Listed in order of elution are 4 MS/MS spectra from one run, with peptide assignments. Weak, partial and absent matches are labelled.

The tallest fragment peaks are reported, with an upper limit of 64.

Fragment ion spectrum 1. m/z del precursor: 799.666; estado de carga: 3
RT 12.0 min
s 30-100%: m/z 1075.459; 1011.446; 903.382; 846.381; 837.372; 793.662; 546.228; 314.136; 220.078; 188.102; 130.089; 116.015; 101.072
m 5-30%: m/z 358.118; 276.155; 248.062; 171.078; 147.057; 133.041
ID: C(+57.02)SQSENPSEC(+57.02)QD(+14.02)KGEEELEK
ID confidence: 0.05
Not ruled out: C(+57.02)SQSENPSEC(+57.02)QDKGE(+14.02)EELEK, 0.05; C(+57.02)SQSENPSEC(+57.02)QDKGEE(+14.02)ELEK, 0.05; C(+57.02)SQSENPSEC(+57.02)QDKGEEE(+14.02)LEK, 0.05
What each peak is for the leading candidate:
101.072,immonium Q
130.089,y1-NH3
133.041,a1
220.078,a2
276.155,y2
314.136,PSE internal
358.118,b3-H2O
793.662,parent-H2O+++
837.372,y14-H2O++
846.381,y14++
903.382,y15++
1011.446,y17++
1075.459,y18++

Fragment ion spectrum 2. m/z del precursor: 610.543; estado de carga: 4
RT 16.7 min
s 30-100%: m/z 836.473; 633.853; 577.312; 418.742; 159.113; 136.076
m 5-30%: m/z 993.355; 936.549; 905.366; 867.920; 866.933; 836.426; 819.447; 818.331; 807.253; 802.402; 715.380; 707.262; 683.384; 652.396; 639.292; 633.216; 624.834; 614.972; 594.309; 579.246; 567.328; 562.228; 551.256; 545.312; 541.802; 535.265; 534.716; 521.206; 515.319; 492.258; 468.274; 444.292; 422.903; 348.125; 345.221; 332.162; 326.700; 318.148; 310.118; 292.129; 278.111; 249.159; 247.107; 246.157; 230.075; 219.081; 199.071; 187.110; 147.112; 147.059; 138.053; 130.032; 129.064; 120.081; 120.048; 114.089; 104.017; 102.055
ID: SVDNYQEC(+71.04)YLAM(+15.99)VPSHAVVAR
ID confidence: 0.90
Not ruled out: none
Order not fixed by the main ion series: S1-V2, D3-Y5, P14-S15, H16-A17, A20-R21
What each peak is:
102.055,immonium E
136.076,immonium Y
159.113,a2
187.110,b2
219.081,AM(+15.99) internal
246.157,y2
292.129,YQ internal
318.148,AM(+15.99)V internal
326.700,y6++
332.162,LAM(+15.99) internal
345.221,y3
418.742,y8++
422.903,y12+++
444.292,y4
468.274,y9++
492.258,PSHAV internal
535.265,y14+++
541.802,y10++
545.312,y11-CH4SO++
577.312,y11++
579.246,b5
633.853,y12++
652.396,y6
683.384,y13-CH4SO++
715.380,y13++
802.402,y14++
818.331,b7-H2O
819.447,y8-NH3
836.473,y8
866.933,y15++
993.355,b8-NH3

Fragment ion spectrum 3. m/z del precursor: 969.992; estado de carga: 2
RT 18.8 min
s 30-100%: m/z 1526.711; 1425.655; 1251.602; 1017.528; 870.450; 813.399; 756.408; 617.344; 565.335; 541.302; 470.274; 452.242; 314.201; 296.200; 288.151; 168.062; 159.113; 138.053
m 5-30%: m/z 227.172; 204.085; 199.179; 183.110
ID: IISVTC(+71.04)SFFNSQAPTPR
ID confidence: 0.75
Not ruled out: none
What each peak is:
199.179,a2
227.172,b2
296.200,b3-H2O
470.274,y4
541.302,y5
756.408,y7
813.399,y14++
870.450,y8
1017.528,y9
1251.602,y11
1425.655,y12
1526.711,y13

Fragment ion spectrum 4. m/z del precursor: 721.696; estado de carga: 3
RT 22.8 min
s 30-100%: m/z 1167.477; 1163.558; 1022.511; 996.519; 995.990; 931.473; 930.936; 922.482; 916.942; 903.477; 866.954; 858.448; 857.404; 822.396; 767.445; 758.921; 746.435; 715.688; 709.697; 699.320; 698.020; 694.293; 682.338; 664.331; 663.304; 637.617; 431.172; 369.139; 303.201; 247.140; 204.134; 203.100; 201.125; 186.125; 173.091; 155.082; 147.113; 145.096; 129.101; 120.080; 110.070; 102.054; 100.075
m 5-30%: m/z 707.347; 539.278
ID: ATEEQLKTVMENFVAFVGK, carrying a sodium ion in place of a proton (+21.982 Da) at an undetermined site
ID confidence: 0.90
Not ruled out: none
What each peak is:
102.054,immonium E
120.080,immonium F
129.101,y1-H2O
145.096,a2
147.113,y1
155.082,b2-H2O
173.091,b2
186.125,y2-H2O
204.134,y2
303.201,y3
431.172,b4
664.331,y17+++
682.338,y12++
698.020,y18+++
715.688,parent-H2O+++
767.445,y7
857.404,b15++
858.448,y15-NH3++
866.954,y15++
922.482,y16-H2O++
930.936,b16++
931.473,y16++
995.990,y17++
1163.558,y10

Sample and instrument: For digestion, trypsin was used. Fragmentation was done with HCD.